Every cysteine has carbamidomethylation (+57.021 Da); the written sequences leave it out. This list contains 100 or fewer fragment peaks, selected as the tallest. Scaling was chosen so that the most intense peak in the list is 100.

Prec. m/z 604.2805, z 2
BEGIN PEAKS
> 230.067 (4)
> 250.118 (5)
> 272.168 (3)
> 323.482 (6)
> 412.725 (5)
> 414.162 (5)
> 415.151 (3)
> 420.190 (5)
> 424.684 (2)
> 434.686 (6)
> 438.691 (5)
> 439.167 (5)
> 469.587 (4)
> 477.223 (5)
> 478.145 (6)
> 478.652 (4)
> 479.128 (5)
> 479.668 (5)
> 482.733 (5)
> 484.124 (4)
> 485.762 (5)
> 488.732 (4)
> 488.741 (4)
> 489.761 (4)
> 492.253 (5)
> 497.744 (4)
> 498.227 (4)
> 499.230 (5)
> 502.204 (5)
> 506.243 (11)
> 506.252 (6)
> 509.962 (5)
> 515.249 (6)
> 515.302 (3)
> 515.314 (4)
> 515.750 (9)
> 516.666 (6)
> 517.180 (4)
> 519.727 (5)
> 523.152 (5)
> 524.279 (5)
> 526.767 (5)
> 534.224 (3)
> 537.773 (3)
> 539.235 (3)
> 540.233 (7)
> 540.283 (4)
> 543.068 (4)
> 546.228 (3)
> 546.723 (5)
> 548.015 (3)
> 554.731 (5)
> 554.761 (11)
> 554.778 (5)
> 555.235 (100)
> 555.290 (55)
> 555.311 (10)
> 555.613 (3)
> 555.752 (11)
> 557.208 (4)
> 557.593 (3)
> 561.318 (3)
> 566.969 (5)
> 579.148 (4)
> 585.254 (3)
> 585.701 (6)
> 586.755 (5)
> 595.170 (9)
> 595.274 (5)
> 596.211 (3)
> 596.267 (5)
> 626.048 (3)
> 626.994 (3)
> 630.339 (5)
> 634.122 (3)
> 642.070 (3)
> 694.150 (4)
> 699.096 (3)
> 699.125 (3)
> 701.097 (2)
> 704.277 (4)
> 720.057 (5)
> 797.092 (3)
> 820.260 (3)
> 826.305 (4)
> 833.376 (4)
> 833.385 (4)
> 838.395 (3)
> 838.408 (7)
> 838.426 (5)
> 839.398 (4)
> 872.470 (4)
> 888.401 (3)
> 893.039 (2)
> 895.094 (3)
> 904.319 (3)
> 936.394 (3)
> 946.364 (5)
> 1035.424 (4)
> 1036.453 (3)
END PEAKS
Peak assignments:
| m/z | ion |
|---|---|
| 272.168 | y2 |
| 439.167 | y3 |
| 826.305 | y6 |
| 936.394 | b7 |
| 838.408 | b7-H3PO4 |
| 555.290 | p-H3PO4²⁺ |
| 595.274 | p-H2O²⁺ |
Interpretation: RKPEEES(+79.97)PR (85%)
Modified residues: phosphorylation on S7; Calculated monoisotopic mass: 1206.5394 Da; Precursor error: +5.8 ppm; Bonds covered: 3 of 8; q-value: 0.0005; Taxon: Homo sapiens; Observed mass: 1206.546 Da; Order taken from the database: R1-P3, P8-R9

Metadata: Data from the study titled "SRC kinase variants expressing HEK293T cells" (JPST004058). Source species: Homo sapiens. The sample: strain: HEK293T; material: cell lysate; extract: TiO2 phosphopeptide enrichment. Digest: trypsin.